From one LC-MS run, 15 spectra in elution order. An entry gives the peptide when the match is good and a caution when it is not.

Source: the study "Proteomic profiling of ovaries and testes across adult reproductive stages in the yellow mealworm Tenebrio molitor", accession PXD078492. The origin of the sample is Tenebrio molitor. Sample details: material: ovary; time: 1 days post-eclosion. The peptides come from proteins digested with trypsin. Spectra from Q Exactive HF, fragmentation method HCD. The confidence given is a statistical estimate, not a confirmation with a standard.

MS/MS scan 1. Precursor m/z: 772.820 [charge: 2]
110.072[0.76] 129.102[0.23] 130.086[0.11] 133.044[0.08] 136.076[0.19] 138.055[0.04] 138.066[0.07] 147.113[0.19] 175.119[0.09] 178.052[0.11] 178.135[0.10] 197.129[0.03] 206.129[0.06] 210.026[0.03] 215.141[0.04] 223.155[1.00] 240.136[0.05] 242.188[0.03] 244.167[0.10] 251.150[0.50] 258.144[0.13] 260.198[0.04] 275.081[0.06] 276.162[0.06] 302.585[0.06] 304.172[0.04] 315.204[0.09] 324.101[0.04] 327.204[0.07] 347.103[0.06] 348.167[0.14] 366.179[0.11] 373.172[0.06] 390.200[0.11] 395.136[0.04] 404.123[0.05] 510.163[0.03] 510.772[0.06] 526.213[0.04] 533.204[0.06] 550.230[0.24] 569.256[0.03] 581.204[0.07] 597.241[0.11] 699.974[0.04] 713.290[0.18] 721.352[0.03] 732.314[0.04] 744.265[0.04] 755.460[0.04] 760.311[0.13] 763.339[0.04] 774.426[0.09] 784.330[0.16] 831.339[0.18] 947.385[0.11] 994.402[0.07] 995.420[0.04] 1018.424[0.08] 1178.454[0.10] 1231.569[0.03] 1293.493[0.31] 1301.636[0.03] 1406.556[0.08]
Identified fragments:
- imm H, 110.07
- y1-18, 129.10
- y1-17, 130.09
- imm C(cam), 133.04
- imm Y, 136.08
- y1, 147.11
- a2, 223.16
- b2, 251.15
- y2-18, 258.14
- int. C(+57.02)N, 275.08
- int. YC(+57.02), 324.10
- int. DC(+57.02)A, 347.10
- b3-18, 348.17
- b3, 366.18
- y3-17, 373.17
- y3, 390.20
- int. C(+57.02)AY, 395.14
- int. C(+57.02)NE, 404.12
- int. DC(+57.02)AY, 510.16
- b4, 526.21
- y4-17, 533.20
- y4, 550.23
- b5, 597.24
- y5, 713.29
- a6, 732.31
- b6, 760.31
- y6, 784.33
- b7, 831.34
- y7, 947.39
- b8, 994.40
- y8, 1018.42
- y9, 1178.45
- y10, 1293.49
- y11, 1406.56
Assignment: HIDC(+57.02)AYAYC(+57.02)NEK with an M+1 precursor (0.99)
PTMs: carbamidomethylation on C4 and carbamidomethylation on C9; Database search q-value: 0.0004; Precursor neutral mass: 1543.625 Da (M+1 peak)

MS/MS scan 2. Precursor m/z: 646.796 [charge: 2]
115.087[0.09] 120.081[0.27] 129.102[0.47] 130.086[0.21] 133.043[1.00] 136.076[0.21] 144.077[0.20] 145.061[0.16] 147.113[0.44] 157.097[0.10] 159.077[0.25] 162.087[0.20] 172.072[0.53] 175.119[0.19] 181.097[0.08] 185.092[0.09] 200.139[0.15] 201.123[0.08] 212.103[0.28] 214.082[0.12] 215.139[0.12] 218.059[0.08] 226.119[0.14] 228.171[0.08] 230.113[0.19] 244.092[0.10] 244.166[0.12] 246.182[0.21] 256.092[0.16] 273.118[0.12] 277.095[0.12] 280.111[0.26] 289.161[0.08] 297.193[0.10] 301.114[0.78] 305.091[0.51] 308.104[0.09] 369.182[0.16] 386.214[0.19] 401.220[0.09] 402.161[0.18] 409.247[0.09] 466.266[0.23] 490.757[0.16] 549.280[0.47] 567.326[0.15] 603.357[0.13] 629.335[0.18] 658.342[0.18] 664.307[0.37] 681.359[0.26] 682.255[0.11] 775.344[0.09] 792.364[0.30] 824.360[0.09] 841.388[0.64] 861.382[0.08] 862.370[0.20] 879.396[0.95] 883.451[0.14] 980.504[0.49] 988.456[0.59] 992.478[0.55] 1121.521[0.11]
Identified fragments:
- imm Y, 136.08
- a2, 144.08
- b2, 172.07
- y1, 175.12
- int. GGP, 212.10
- a3, 273.12
- b3, 301.11
- y4, 386.21
- y5, 549.28
- y6, 664.31
- y7-17, 775.34
- y7, 792.36
- y8-18, 861.38
- y8-17, 862.37
- y8, 879.40
- y9, 992.48
- y10, 1121.52
Assignment: (+57.02)-GGELSQDYGGPR (0.70); else something else (0.30)
Precursor neutral mass: 1291.577 Da

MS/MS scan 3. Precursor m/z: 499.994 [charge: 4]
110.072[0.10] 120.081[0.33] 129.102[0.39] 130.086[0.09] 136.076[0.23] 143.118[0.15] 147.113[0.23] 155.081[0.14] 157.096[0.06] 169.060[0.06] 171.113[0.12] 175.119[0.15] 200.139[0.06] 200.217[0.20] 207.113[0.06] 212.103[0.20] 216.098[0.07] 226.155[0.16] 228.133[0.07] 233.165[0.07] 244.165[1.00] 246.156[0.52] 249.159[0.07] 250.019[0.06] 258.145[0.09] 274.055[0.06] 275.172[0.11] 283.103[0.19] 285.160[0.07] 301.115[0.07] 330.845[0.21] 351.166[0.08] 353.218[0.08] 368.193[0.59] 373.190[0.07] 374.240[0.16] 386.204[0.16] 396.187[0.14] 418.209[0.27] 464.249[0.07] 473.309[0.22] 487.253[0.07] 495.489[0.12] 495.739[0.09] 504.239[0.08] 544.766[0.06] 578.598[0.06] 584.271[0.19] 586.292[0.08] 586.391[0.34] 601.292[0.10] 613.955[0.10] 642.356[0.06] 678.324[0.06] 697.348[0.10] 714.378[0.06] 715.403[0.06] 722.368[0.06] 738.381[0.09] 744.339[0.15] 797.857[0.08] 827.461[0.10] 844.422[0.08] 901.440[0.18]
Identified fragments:
- imm F, 120.08
- imm Y, 136.08
- y1, 175.12
- y2, 246.16
- y8^3+, 330.85
- y8-17^2+, 487.25
- precursor-17^4+, 495.49
- precursor-17^4+ iso1, 495.74
- y9-17^2+, 544.77
- b14^3+, 584.27
- y15^3+, 613.96
- y6, 678.32
- b6, 744.34
Assignment: RPFNNDFDRRPYGDAR with an M+1 precursor (0.85); else something else (0.15)
PTMs: none; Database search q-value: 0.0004; Precursor neutral mass: 1995.947 Da (M+1 peak)

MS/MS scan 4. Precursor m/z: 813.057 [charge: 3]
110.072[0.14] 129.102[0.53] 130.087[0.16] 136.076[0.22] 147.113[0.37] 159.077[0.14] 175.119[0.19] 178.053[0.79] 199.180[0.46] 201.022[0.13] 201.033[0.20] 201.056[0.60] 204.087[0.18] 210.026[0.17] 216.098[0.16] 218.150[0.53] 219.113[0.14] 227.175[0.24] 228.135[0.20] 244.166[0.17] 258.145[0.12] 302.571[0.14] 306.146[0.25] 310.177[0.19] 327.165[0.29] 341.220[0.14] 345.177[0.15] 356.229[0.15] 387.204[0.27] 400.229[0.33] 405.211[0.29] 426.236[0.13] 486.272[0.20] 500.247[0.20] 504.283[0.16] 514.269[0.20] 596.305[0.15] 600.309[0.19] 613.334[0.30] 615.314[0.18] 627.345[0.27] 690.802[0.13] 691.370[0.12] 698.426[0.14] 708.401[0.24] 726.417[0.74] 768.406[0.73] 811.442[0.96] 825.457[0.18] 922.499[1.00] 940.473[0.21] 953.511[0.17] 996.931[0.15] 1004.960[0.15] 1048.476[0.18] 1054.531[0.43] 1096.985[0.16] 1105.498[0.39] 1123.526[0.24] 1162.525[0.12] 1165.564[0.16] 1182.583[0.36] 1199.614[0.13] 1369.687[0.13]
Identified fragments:
- imm H, 110.07
- y1-18, 129.10
- y1-17, 130.09
- imm Y, 136.08
- y1, 147.11
- a2, 199.18
- y2, 218.15
- b2, 227.18
- b3, 341.22
- y16^2+, 1004.96
- y17^2+, 1048.48
- y18-17^2+, 1096.99
- y18^2+, 1105.50
Assignment: ILNSYC(+57.02)EEKKEC(+57.02)AHVEIDAK with an M+1 precursor (0.90)
PTMs: carbamidomethylation on C6 and carbamidomethylation on C12; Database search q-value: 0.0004; Precursor neutral mass: 2436.149 Da (M+1 peak)

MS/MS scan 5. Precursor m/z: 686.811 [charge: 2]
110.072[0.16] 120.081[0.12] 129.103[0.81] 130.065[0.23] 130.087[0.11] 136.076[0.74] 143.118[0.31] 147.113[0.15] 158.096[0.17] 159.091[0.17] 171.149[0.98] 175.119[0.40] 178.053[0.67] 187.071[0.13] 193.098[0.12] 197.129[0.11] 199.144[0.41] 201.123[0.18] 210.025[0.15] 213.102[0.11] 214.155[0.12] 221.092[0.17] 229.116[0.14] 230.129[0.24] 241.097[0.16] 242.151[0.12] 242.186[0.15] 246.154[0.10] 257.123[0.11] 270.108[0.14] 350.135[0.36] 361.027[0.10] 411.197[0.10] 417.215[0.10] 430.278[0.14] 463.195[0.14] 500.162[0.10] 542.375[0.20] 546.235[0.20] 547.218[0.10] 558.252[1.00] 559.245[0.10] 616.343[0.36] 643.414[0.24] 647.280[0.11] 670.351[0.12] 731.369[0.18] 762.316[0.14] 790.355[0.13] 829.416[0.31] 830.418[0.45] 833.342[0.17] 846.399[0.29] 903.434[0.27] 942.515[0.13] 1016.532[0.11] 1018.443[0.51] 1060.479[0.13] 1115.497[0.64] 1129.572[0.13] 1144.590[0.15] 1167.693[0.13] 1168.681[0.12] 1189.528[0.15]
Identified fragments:
- imm W, 159.09
- y1, 175.12
- a2, 230.13
- y2, 246.15
- y4, 430.28
- int. PD(+57.02)DD, 500.16
- y10^2+, 558.25
- y6, 616.34
- y7, 731.37
- y8, 846.40
- y9, 1018.44
- y10, 1115.50
Assignment: WAPD(+57.02)DDGEAIAR (0.75); else something else (0.25)
Precursor neutral mass: 1371.607 Da

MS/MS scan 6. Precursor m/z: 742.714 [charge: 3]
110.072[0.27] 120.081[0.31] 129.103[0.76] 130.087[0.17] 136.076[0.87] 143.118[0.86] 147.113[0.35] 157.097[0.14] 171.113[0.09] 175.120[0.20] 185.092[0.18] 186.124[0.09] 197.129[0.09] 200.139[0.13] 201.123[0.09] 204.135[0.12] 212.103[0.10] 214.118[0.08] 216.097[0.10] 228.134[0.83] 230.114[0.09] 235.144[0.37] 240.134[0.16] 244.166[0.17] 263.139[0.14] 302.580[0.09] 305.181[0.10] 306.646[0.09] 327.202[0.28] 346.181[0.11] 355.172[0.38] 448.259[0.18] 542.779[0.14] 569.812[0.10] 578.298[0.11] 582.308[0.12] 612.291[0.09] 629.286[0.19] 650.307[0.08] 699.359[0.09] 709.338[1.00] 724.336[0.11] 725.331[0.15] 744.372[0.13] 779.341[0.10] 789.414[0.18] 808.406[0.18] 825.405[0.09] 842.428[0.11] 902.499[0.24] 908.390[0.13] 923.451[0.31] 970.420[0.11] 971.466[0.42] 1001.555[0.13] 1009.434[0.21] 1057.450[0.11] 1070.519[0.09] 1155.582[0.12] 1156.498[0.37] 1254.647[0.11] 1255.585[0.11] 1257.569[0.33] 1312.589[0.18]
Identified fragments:
- imm H, 110.07
- imm Y, 136.08
- y1, 175.12
- b2-18, 197.13
- y5^2+, 306.65
- y3, 346.18
- y6^2+, 355.17
- b10^2+, 542.78
- b11^2+, 578.30
- y5, 612.29
- y6, 709.34
- y7, 808.41
- b8-17, 825.41
- b8, 842.43
- y8, 971.47
- y9, 1070.52
- b11, 1155.58
- b12, 1254.65
Assignment: LTEKPDGTIEAVYVPHEGNR with an M+1 precursor (0.90)
PTMs: none; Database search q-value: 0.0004; Precursor neutral mass: 2225.120 Da (M+1 peak)

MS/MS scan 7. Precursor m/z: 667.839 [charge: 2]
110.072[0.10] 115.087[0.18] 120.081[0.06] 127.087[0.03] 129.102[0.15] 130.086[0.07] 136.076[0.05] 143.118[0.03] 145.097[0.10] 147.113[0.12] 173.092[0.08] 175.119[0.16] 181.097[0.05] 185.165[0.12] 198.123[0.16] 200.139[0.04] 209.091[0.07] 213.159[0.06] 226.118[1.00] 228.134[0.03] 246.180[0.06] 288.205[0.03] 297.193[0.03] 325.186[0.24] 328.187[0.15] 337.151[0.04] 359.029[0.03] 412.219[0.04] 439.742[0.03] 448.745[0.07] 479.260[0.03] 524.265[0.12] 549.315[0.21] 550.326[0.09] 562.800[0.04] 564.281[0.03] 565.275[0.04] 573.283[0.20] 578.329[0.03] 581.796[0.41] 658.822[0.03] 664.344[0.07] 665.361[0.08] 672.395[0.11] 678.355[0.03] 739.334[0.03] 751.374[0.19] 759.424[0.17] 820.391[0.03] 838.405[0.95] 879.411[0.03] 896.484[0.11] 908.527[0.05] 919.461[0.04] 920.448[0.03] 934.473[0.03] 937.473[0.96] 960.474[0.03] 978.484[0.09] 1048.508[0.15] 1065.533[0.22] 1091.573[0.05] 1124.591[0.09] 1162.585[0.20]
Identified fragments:
- imm F, 120.08
- a2, 145.10
- b2, 173.09
- y1, 175.12
- int. PQ-28, 198.12
- int. QV-28, 200.14
- int. PQ, 226.12
- int. QV, 228.13
- y2, 288.21
- int. PQV, 325.19
- int. PQVS, 412.22
- b5-18, 479.26
- y9-18^2+, 524.27
- y4, 549.32
- y10-17^2+, 573.28
- y10^2+, 581.80
- y5, 664.34
- y6, 751.37
- y7-18, 820.39
- y7, 838.41
- y8-18, 919.46
- y8-17, 920.45
- y8, 937.47
- y9-17, 1048.51
- y9, 1065.53
- y10, 1162.59
Assignment: ATPQVSSDNFLR (0.75); else something else (0.25)
Precursor neutral mass: 1333.663 Da

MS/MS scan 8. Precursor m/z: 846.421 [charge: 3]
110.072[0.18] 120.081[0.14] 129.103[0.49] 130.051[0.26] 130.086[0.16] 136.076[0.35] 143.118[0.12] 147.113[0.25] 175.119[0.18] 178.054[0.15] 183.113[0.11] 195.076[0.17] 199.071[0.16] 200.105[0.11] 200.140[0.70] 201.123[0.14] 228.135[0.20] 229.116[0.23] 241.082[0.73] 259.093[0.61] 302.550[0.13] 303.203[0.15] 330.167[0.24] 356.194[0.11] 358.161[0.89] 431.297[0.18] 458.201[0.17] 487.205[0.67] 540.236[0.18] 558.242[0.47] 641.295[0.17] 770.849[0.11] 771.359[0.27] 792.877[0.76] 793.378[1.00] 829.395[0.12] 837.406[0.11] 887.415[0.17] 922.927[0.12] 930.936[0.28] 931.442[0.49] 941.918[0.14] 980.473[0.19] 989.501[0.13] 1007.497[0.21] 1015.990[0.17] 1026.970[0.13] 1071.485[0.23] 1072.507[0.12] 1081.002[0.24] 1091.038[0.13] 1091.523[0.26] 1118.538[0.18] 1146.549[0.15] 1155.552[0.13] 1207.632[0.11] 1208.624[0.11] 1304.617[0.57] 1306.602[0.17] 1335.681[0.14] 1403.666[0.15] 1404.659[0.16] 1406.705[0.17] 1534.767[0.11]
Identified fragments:
- y1-18, 129.10
- y1-17, 130.09
- y1, 147.11
- a2, 200.14
- b2, 228.14
- b3, 356.19
- y9-18, 989.50
- y9, 1007.50
- y20^2+, 1091.04
- y21-17^2+, 1146.55
- y11, 1207.63
- y12, 1335.68
- y13, 1406.71
- y14, 1534.77
Assignment: NIQSSC(+57.02)NVVQAQSLSQSVSESRK with an M+1 precursor (0.90)
PTMs: carbamidomethylation on C6; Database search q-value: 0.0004; Precursor neutral mass: 2536.241 Da (M+1 peak)

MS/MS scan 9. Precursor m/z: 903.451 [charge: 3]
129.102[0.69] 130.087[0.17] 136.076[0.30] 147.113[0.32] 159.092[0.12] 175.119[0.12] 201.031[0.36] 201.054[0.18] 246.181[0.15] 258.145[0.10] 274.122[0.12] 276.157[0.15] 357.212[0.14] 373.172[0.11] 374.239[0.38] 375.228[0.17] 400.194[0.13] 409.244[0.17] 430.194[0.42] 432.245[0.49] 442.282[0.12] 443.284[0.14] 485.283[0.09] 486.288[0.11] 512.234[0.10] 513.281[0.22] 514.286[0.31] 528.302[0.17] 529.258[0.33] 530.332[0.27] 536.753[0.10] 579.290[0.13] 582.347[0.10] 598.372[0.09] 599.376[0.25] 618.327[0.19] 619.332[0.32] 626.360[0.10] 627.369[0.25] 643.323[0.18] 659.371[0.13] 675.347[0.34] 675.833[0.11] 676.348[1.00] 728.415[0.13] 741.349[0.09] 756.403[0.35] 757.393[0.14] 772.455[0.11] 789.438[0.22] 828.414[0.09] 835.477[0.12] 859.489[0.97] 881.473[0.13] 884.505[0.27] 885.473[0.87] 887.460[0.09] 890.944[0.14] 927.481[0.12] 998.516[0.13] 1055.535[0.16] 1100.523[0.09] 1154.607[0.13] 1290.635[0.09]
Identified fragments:
- y1-18, 129.10
- y1-17, 130.09
- imm Y, 136.08
- y1, 147.11
- y2, 246.18
- y3, 409.24
- y12-18^2+, 675.35
- y12-17^2+, 675.83
- b7, 828.41
- y8, 881.47
- y17^2+, 890.94
- b8, 927.48
- b9, 998.52
- b10, 1055.54
- b21^2+, 1100.52
- b11, 1154.61
Assignment: KLEEAEQVAGVADQDDKSTANVYVK with an M+1 precursor (0.90)
PTMs: none; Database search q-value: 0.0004; Precursor neutral mass: 2707.331 Da (M+1 peak)

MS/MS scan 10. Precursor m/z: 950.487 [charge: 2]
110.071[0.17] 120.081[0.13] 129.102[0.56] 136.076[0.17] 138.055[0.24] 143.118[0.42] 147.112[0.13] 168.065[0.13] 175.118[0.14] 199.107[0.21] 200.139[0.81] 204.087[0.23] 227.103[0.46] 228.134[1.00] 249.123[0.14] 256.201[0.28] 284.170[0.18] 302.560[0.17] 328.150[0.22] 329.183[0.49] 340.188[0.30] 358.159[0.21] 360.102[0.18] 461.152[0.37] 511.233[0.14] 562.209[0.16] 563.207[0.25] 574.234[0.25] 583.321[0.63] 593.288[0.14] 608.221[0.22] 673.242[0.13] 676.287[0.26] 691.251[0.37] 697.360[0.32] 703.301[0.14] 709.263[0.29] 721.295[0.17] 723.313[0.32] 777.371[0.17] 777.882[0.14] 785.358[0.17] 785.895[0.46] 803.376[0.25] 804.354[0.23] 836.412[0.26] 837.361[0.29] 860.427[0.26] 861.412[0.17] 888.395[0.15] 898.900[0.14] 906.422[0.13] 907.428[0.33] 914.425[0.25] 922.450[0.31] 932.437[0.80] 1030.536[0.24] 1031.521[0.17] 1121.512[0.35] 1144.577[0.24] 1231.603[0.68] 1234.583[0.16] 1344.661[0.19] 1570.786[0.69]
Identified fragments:
- imm H, 110.07
- y1-18, 129.10
- imm Y, 136.08
- y1, 147.11
- a2, 200.14
- b2, 228.13
- y2, 284.17
- int. TPE, 328.15
- b3, 329.18
- int. PEI, 340.19
- y5, 583.32
- y6, 697.36
- y14-17^2+, 777.37
- y14^2+, 785.90
- y15^2+, 836.41
- y7, 860.43
- y9, 1030.54
- y10, 1144.58
- y11, 1231.60
- y14, 1570.79
Assignment: NITPEISNGLYNPTTHK with an M+1 precursor (0.99)
PTMs: none; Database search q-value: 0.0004; Precursor neutral mass: 1898.959 Da (M+1 peak)

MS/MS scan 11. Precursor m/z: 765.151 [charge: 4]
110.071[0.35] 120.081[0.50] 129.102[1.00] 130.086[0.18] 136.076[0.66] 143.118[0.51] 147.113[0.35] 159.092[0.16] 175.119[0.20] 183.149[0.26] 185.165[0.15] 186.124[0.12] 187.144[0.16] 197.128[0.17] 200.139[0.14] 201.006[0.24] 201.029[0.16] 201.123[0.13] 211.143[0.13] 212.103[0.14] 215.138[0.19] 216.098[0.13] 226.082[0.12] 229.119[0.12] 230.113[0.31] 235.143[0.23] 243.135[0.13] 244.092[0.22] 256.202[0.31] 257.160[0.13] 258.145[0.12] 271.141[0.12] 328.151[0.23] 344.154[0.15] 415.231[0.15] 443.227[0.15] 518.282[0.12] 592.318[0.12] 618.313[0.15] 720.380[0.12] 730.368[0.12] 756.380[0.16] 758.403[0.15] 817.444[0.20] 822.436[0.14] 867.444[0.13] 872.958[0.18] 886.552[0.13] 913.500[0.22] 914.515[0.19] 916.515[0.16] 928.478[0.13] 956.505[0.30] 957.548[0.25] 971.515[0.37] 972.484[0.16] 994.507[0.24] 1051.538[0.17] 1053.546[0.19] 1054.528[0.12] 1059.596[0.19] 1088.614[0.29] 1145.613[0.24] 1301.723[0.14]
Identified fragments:
- y1-18, 129.10
- y1-17, 130.09
- y1, 147.11
- y2-18, 258.15
- y4, 518.28
- y13^2+, 758.40
- y7, 817.44
- y14^2+, 822.44
- y15^2+, 872.96
- y8, 916.52
- y16-17^2+, 928.48
- b8, 956.51
- y17^2+, 994.51
- y10, 1145.61
Assignment: KIQTIENELDQTQEQLTQVNGKLEEK with an M+1 precursor (0.90)
PTMs: none; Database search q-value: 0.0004; Precursor neutral mass: 3056.575 Da (M+1 peak)

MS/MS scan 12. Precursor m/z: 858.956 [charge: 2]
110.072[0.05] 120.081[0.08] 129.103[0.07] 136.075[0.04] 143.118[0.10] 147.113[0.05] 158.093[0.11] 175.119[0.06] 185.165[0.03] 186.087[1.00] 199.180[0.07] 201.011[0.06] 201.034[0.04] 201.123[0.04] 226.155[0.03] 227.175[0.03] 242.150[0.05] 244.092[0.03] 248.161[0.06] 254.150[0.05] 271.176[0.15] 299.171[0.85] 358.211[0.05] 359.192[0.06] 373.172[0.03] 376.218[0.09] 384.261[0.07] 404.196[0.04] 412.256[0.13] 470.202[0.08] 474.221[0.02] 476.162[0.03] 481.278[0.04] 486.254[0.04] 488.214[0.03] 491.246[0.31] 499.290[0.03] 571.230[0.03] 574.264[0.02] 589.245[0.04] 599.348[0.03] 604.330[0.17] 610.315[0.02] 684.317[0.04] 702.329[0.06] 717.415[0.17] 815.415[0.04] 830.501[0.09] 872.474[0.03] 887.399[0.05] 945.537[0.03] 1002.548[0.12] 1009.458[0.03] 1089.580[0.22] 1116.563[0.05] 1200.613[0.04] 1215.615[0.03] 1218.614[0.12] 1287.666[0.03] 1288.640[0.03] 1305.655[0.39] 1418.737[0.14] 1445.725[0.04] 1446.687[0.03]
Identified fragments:
- y1-18, 129.10
- y1, 147.11
- a2, 158.09
- b2, 186.09
- int. LI-28, 199.18
- int. IS, 201.12
- int. LI, 227.18
- int. DQ, 244.09
- y2, 248.16
- a3, 271.18
- b3, 299.17
- y3-18, 358.21
- y3-17, 359.19
- int. SGDI, 373.17
- y3, 376.22
- a4, 384.26
- b4, 412.26
- y4-17, 474.22
- b5-18, 481.28
- y4, 491.25
- b5, 499.29
- y5, 604.33
- b6-18, 610.32
- y6, 717.42
- y7, 830.50
- y9, 1002.55
- y10, 1089.58
- y11-18, 1200.61
- y11, 1218.61
- y12, 1305.66
- y13, 1418.74
Assignment: (+57.02)-AGLISESGDILIDQTK (0.75); else something else (0.25)
Precursor neutral mass: 1715.897 Da

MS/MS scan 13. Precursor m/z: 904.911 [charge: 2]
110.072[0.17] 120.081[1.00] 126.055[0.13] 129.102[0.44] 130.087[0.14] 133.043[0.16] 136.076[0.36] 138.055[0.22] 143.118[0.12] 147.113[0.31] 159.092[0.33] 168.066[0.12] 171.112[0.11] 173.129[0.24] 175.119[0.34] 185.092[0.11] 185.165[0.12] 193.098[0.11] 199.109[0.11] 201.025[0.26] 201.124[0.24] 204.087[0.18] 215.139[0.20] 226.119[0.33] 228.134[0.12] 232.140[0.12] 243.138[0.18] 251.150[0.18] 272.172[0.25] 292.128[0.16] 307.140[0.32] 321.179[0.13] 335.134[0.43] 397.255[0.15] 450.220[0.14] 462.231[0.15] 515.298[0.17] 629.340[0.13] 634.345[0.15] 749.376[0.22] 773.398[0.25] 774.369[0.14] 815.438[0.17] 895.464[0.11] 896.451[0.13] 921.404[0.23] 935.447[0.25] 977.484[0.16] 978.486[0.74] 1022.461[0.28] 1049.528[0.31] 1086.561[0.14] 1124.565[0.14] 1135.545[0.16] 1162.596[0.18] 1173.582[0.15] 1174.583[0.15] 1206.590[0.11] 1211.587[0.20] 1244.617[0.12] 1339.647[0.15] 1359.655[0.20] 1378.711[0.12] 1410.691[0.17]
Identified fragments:
- y1-18, 129.10
- y1-17, 130.09
- imm C(cam), 133.04
- y1, 147.11
- imm W, 159.09
- a2, 215.14
- b2, 243.14
- y3, 321.18
- y4, 450.22
- y6, 634.35
- y7, 749.38
- y8, 935.45
- y10, 1162.60
Assignment: IEQDC(+57.02)NLWDALESSK with an M+1 precursor (0.98)
PTMs: carbamidomethylation on C5; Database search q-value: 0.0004; Precursor neutral mass: 1807.807 Da (M+1 peak)

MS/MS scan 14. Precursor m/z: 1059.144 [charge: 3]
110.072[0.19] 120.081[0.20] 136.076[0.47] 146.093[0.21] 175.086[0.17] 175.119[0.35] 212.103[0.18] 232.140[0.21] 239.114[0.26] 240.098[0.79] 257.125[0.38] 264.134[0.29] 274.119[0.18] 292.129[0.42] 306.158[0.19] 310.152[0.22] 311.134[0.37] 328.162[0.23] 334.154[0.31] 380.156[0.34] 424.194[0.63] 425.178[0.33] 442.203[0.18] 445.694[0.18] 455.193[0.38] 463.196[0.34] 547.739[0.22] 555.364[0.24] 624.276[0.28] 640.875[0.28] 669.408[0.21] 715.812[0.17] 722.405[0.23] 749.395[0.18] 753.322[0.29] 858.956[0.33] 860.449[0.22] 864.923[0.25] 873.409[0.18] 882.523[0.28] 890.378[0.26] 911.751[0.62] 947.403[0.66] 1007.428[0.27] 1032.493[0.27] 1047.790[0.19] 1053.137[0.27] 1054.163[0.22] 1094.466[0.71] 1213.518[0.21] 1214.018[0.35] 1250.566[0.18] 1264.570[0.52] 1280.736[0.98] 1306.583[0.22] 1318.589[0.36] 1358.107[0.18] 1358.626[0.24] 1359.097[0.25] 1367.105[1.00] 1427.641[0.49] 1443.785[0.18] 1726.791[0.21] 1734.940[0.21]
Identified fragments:
- imm H, 110.07
- imm F, 120.08
- imm Y, 136.08
- y1, 175.12
- int. NP, 212.10
- b2-18, 239.11
- b2-17, 240.10
- b2, 257.13
- b3-18, 310.15
- b3-17, 311.13
- b3, 328.16
- b4-18, 424.19
- b4-17, 425.18
- b4, 442.20
- y7^2+, 445.69
- y9^2+, 547.74
- y5, 624.28
- b13-18^2+, 715.81
- b7, 749.40
- y6, 753.32
- y7, 890.38
- y8, 947.40
- precursor-17^3+, 1053.14
- y9, 1094.47
- y20^2+, 1213.52
- y20^2+ iso1, 1214.02
- y11, 1264.57
- y22^2+, 1318.59
- y23-18^2+, 1358.11
- y23^2+, 1367.11
- y12, 1427.64
- y14, 1726.79
Assignment: QQANPPIGTEHC(+57.02)DWLYGIFGHETSC(+57.02)TR with an M+1 precursor (0.99)
PTMs: carbamidomethylation on C12 and carbamidomethylation on C25; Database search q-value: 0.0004; Precursor neutral mass: 3174.410 Da (M+1 peak)

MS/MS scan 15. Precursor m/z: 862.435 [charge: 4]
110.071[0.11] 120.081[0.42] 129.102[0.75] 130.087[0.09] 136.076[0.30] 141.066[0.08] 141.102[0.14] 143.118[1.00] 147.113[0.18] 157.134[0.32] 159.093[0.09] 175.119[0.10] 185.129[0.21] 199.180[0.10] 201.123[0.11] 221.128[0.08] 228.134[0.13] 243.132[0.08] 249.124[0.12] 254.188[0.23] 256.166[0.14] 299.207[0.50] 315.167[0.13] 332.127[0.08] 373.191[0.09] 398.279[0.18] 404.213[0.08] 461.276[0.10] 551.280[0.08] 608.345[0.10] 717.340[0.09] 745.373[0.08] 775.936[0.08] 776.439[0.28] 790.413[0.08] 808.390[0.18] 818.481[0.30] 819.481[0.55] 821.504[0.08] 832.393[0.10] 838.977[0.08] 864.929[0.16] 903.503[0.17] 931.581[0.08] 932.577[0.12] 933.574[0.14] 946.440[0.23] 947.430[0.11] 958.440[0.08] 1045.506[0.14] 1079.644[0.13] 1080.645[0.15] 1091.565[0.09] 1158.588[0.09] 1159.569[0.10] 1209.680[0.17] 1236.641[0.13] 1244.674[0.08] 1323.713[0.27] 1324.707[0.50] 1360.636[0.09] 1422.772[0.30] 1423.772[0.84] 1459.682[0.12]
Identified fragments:
- imm H, 110.07
- imm F, 120.08
- y1-18, 129.10
- y1-17, 130.09
- y1, 147.11
- a2, 157.13
- b2, 185.13
- y7^3+, 249.12
- y7^2+, 373.19
- y4, 404.21
- y5, 551.28
- y7, 745.37
- y16^2+, 808.39
- y8, 832.39
- y17^2+, 864.93
- y9, 946.44
- y10, 1045.51
- y11, 1158.59
- y14, 1459.68
Assignment: ALENEISAHEPQLNAVIGVGDELVNSGHFGAEK with an M+2 precursor (0.85); else something else (0.15)
PTMs: none; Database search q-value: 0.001; Precursor neutral mass: 3445.711 Da (M+2 peak)